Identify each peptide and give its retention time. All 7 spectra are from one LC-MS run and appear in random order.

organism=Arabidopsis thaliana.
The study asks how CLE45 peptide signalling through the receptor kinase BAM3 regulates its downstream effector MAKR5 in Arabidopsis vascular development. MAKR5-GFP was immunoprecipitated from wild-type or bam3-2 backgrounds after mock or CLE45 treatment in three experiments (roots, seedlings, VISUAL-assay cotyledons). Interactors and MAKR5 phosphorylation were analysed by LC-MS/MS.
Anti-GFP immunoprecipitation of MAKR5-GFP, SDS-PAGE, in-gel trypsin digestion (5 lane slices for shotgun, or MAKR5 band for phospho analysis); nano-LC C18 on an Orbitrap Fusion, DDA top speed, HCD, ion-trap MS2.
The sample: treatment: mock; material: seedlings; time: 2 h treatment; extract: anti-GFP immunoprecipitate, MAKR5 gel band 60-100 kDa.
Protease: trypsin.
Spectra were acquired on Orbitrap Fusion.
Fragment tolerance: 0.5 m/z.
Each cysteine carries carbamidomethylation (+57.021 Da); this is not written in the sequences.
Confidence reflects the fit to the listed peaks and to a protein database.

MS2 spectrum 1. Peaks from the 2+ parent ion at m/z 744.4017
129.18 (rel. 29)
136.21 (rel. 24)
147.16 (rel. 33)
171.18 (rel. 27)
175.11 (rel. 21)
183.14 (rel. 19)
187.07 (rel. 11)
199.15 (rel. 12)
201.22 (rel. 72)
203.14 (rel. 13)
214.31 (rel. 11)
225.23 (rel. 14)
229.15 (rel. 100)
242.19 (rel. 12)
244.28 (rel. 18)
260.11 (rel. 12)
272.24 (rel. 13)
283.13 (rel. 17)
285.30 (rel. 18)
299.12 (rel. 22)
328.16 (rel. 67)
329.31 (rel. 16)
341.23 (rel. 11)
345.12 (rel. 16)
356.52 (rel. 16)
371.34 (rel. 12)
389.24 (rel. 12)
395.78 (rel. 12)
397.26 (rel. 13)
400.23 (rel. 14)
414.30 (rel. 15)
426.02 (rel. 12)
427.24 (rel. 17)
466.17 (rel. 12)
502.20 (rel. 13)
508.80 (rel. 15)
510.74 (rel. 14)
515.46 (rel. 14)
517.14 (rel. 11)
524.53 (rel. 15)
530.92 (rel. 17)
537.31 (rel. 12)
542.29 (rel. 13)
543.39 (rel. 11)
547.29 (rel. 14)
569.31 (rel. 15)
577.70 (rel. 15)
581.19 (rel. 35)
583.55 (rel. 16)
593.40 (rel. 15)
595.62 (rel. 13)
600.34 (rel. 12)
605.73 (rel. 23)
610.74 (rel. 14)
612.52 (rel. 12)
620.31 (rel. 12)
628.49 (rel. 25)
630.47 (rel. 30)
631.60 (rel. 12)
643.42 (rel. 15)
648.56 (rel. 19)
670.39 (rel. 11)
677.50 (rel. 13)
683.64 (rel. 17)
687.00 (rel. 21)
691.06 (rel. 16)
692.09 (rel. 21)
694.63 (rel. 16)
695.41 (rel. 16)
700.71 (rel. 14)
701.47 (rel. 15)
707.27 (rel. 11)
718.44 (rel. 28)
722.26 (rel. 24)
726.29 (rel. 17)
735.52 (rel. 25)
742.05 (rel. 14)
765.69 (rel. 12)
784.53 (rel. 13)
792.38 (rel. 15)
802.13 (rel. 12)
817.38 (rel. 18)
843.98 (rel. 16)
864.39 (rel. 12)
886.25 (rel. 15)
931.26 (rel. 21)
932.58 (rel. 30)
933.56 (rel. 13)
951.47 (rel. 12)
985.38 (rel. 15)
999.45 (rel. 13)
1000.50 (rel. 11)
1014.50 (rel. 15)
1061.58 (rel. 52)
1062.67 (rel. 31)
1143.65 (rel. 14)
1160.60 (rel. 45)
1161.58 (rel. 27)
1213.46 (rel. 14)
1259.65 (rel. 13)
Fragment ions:
y1 147.16
y2 260.11
y3 389.24
y6 718.44
y7 817.38
y8 932.58
y9 1061.58
y10 1160.60
y10²⁺ 581.19
y11 1259.65
y11²⁺ 630.47
y12²⁺ 687.00
b2 229.15
b3 328.16
b4 427.24
y2-H2O 242.19
y10-NH3 1143.65
a2 201.22
precursor-H2O²⁺ 735.52
y8 isotope 933.56
y9 isotope 1062.67
y10 isotope 1161.58
Plausible peptides: {"DLVVEDVSNKELK": "99%"}
tR = 31.3 min

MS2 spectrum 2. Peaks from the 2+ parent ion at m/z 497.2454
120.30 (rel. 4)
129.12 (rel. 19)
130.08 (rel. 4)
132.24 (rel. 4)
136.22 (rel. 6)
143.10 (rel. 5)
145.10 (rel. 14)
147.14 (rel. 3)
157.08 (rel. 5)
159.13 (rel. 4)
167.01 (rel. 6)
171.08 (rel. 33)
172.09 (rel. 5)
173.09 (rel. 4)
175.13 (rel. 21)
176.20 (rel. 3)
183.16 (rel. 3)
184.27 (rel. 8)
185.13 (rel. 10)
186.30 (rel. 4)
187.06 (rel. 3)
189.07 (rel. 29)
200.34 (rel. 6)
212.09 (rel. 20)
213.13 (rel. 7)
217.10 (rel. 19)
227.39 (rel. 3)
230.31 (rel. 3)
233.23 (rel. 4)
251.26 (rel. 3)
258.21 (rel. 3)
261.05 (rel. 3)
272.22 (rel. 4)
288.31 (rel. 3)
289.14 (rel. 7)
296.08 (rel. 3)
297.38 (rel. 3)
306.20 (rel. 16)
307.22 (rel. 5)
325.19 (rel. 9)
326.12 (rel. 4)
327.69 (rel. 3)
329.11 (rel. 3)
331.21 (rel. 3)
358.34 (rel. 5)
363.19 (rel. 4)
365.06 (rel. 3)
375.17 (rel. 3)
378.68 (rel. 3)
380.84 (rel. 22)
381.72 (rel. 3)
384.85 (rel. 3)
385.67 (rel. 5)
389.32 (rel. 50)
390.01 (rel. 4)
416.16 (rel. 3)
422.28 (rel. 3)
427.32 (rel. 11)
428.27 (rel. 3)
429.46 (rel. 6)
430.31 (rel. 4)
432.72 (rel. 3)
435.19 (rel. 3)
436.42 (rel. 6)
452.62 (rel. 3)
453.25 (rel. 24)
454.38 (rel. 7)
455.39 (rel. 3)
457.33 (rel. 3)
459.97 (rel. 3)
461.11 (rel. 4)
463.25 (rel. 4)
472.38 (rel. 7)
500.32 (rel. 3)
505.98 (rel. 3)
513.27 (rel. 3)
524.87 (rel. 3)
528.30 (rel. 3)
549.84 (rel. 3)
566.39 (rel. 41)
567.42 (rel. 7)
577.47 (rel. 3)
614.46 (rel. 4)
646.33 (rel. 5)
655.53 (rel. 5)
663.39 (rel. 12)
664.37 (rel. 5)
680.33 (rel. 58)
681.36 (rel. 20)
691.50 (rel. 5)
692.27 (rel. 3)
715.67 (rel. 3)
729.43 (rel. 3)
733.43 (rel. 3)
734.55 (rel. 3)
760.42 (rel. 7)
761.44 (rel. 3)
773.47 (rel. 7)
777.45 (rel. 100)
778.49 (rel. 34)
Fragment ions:
y1 175.13
y2 306.20
y3 453.25
y4 566.39
y5 680.33
y6 777.45
y6²⁺ 389.32
b2 217.10
y2-NH3 289.14
y5-NH3 663.39
y6-NH3 760.42
a2 189.07
y3 isotope 454.38
y4 isotope 567.42
y5-NH3 isotope 664.37
y5 isotope 681.36
y6-NH3 isotope 761.44
y6 isotope 778.49
Plausible peptides: {"TDPNLFMR": "99%"}
tR = 33.4 min

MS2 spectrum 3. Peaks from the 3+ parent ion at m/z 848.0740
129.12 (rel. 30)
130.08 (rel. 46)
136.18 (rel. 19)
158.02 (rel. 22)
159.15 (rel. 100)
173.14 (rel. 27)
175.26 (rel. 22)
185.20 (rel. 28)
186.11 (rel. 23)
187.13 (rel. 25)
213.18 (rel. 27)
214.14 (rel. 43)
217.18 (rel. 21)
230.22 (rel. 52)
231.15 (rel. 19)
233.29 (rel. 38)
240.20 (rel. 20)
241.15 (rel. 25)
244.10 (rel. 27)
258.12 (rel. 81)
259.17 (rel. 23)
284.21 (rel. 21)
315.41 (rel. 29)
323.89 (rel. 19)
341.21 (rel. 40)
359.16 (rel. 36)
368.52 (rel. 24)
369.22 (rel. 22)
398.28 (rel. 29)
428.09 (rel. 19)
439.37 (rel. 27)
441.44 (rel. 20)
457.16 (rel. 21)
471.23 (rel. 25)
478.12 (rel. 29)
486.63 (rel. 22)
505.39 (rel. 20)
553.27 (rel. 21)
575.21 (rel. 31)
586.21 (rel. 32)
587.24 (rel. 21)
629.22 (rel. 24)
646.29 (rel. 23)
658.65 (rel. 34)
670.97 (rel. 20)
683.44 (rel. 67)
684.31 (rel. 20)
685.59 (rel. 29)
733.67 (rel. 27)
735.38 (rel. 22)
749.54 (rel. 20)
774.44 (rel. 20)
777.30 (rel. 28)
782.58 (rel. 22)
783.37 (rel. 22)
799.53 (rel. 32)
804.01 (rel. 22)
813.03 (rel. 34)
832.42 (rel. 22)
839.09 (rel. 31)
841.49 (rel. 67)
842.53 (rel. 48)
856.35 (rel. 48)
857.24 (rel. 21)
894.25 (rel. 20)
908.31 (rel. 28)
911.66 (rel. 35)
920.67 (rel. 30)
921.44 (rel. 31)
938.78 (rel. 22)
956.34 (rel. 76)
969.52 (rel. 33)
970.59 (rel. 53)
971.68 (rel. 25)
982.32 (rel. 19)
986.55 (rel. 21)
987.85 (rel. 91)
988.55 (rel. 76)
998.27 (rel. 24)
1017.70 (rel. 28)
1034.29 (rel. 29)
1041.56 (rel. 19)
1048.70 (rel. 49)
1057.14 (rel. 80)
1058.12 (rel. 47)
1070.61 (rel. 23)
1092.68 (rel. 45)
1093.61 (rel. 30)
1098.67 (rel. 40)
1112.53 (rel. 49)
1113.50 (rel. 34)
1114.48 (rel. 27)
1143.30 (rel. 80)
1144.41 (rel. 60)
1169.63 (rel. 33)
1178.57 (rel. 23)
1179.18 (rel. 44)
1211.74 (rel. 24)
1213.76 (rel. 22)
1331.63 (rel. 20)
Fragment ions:
y1 175.26
y3 439.37
y4 586.21
y5 683.44
y7 841.49
y8 969.52
y9 1098.67
y10 1211.74
y11²⁺ 670.97
y13²⁺ 799.53
y14²⁺ 856.35
y15²⁺ 920.67
y16²⁺ 956.34
y18²⁺ 1057.14
y19²⁺ 1092.68
y20²⁺ 1143.30
y21²⁺ 1178.57
b2 258.12
b3 359.16
b8 832.42
b12 1331.63
b2-H2O 240.20
b3-H2O 341.21
a2 230.22
immonium Y 136.18
immonium W 159.15
y5 isotope 684.31
Plausible peptides: {"WATASDAEIEQELEKGTPFTYR": "99%"}
tR = 42.0 min

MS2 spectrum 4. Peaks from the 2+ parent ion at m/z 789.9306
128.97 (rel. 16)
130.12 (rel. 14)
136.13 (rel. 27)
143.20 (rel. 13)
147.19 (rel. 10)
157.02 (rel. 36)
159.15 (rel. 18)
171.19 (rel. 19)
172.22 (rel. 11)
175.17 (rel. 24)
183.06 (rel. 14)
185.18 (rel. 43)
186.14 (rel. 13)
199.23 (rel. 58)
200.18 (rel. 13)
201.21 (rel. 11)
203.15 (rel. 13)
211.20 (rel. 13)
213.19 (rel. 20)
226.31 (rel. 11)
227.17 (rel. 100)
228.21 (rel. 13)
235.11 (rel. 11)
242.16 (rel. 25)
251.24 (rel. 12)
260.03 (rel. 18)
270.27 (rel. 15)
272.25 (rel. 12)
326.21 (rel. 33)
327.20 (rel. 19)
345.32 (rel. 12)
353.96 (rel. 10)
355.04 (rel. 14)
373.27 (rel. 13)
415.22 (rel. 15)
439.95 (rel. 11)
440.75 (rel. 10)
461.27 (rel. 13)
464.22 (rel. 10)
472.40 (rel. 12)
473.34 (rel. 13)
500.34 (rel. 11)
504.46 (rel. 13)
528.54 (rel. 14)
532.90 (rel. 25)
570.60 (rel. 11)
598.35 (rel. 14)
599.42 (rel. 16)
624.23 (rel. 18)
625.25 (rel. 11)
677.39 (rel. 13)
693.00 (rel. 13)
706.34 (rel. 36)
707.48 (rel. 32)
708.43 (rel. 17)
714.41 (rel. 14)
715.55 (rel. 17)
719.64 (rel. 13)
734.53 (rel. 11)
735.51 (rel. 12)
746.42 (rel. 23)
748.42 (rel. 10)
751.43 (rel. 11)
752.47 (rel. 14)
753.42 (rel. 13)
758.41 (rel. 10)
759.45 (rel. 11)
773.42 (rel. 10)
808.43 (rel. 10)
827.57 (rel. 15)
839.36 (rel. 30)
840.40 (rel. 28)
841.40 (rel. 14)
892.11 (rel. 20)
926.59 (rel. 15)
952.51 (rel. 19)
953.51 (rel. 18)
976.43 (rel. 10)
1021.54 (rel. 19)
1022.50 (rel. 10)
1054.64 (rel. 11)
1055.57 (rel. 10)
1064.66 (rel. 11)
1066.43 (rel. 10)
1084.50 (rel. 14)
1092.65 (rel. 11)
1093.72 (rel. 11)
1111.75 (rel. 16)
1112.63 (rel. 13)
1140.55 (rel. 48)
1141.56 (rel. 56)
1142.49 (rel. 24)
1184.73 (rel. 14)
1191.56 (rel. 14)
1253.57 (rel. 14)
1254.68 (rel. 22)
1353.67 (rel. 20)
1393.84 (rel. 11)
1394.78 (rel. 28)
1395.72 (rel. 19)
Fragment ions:
y1 147.19
y4 461.27
y5 624.23
y6 752.47
y7 839.36
y8 952.51
y10 1140.55
y11 1253.57
b2 227.17
b3 326.21
b8 827.57
a2 199.23
a6 599.42
immonium Y 136.13
Plausible peptides: {"LIVIGMISQYQGEK": "99%"}
tR = 41.6 min

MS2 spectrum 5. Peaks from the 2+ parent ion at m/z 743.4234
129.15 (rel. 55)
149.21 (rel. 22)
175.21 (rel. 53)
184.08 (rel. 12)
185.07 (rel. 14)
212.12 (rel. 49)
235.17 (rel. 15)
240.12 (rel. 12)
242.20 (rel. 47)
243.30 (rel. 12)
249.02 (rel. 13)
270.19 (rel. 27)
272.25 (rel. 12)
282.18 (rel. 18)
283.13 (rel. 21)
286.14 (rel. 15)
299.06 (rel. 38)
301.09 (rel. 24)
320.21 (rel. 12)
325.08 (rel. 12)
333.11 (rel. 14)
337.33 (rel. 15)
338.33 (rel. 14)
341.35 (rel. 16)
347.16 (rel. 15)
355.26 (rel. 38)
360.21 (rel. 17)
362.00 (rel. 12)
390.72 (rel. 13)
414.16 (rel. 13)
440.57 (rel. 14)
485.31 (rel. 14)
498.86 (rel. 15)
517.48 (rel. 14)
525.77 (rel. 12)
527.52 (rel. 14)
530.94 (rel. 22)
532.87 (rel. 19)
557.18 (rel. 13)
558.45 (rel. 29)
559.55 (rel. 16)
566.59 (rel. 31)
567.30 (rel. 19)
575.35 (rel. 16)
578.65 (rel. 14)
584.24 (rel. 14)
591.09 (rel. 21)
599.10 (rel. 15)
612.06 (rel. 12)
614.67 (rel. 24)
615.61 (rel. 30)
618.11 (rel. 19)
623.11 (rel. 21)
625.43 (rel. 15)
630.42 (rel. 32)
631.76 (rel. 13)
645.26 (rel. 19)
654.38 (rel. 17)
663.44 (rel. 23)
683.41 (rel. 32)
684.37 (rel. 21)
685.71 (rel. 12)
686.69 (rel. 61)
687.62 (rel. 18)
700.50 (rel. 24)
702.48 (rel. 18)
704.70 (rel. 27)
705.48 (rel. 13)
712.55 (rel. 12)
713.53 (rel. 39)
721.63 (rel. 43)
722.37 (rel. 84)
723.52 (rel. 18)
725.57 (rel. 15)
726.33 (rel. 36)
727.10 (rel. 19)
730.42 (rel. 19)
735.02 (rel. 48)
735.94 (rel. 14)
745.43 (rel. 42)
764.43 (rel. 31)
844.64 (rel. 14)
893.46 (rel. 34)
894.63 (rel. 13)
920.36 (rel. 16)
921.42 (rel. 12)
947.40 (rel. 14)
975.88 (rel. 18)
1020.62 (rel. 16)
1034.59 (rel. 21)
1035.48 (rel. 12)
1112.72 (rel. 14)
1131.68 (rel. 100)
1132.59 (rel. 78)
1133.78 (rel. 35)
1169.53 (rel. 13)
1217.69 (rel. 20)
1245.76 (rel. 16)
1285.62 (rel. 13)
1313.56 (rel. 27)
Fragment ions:
y1 175.21
y6 663.44
y7 764.43
y9 920.36
y10 1034.59
y11 1131.68
b2 242.20
b3 355.26
b7 722.37
b3-H2O 337.33
b5 or y11²⁺ 566.59
b7 isotope 723.52
y10 isotope 1035.48
y11 isotope 1132.59
Plausible peptides: {"LKLPNGVTTSAQTR": "99%"}
tR = 27.9 min

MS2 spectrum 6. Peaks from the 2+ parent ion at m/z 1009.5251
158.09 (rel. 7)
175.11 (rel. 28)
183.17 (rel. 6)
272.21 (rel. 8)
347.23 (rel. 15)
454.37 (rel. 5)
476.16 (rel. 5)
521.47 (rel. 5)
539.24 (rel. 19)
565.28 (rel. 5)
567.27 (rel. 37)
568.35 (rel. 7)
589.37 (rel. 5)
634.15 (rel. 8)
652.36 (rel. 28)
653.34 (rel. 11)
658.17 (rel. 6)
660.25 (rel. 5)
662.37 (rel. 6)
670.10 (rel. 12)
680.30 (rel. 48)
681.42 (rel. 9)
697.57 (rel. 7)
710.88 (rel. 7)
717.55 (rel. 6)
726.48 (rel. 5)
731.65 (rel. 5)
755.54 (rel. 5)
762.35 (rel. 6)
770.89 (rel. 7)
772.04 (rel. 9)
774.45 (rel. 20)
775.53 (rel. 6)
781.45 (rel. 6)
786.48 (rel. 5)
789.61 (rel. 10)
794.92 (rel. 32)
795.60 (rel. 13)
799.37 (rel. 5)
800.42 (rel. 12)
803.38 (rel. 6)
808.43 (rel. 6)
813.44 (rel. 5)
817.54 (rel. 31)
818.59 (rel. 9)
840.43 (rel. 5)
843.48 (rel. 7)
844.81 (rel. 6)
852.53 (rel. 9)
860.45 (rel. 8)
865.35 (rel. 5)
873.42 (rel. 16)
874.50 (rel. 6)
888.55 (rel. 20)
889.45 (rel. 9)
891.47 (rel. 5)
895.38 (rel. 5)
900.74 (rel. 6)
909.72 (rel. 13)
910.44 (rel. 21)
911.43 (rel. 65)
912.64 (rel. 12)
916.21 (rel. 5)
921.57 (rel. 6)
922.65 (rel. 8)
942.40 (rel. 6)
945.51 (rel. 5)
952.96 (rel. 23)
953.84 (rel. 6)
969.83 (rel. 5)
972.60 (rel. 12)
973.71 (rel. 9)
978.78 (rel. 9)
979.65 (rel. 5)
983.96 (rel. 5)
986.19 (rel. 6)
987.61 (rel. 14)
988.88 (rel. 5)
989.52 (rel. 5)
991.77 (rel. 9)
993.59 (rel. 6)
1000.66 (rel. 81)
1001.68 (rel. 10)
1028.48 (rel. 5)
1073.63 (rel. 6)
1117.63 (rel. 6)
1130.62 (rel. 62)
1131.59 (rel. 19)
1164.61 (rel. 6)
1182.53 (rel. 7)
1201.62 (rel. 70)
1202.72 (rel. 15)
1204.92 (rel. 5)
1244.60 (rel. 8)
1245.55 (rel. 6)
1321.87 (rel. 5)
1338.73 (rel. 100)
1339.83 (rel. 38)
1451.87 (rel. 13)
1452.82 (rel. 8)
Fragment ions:
y1 175.11
y3 347.23
y4 476.16
y5 589.37
y7 774.45
y8 873.42
y9 972.60
y10 1073.63
y11 1130.62
y12 1201.62
y13 1338.73
y13²⁺ 670.10
y14 1451.87
y14²⁺ 726.48
y15²⁺ 794.92
y16²⁺ 852.53
y18²⁺ 909.72
y19²⁺ 952.96
b6 567.27
b7 680.30
b8 817.54
b9 888.55
b10 945.51
b13 1244.60
b16²⁺ 772.04
y1-NH3 158.09
y2-H2O 272.21
b2-H2O 183.17
b7-H2O 662.37
b8-H2O 799.37
b8-NH3 800.42
b11-H2O 1028.48
a6 539.24
a7 652.36
a9 860.45
a12 1117.63
precursor-H2O²⁺ 1000.66
b6 isotope 568.35
b7 isotope 681.42
y7 isotope 775.53
b8 isotope 818.59
y8 isotope 874.50
b9 isotope 889.45
y11 isotope 1131.59
y12 isotope 1202.72
b13 isotope 1245.55
y13 isotope 1339.83
y14 isotope 1452.82
Plausible peptides: {"LSGGDHIHAGTVVGKLEGDR": "99%"}
tR = 27.1 min

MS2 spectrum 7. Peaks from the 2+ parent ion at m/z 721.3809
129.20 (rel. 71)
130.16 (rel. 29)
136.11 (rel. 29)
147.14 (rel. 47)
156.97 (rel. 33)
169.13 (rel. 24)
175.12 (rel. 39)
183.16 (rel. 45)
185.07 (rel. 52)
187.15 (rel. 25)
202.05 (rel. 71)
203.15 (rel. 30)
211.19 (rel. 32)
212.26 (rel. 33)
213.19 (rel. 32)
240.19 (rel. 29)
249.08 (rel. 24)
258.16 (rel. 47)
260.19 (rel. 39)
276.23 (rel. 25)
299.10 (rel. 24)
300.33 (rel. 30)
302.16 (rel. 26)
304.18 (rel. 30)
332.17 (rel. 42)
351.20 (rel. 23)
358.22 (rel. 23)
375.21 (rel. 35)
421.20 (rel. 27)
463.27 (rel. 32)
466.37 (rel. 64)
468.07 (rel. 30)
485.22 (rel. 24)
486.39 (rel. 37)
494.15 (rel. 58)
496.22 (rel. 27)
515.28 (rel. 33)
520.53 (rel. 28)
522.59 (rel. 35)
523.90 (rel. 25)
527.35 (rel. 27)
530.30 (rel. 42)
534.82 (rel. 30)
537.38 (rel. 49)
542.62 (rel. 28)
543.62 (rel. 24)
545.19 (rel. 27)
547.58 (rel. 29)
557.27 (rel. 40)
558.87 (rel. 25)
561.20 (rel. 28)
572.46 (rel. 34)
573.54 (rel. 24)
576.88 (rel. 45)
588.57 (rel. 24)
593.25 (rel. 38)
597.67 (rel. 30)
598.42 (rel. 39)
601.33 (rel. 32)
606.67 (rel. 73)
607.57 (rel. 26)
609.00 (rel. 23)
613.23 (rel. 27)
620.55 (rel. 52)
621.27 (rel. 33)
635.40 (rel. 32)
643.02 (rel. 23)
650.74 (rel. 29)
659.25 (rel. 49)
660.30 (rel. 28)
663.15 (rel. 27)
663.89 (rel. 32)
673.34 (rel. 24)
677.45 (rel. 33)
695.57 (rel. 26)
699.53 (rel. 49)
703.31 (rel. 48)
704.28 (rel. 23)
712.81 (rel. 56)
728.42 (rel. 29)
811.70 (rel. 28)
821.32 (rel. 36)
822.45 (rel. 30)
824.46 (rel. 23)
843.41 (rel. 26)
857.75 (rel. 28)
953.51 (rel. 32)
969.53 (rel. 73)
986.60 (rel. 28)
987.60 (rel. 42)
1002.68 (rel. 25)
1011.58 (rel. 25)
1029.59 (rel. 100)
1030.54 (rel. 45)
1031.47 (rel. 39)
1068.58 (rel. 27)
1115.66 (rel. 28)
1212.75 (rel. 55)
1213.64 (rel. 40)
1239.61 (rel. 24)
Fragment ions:
y1 147.14
y2 260.19
y6 728.42
y7 857.75
y8 986.60
y9 1115.66
y10 1212.75
b7-H2O 824.46
a2 202.05
a3 299.10
precursor-H2O²⁺ 712.81
y10 isotope 1213.64
Plausible peptides: {"QTPEEEQQLVIK": "98%"}
tR = 29.8 min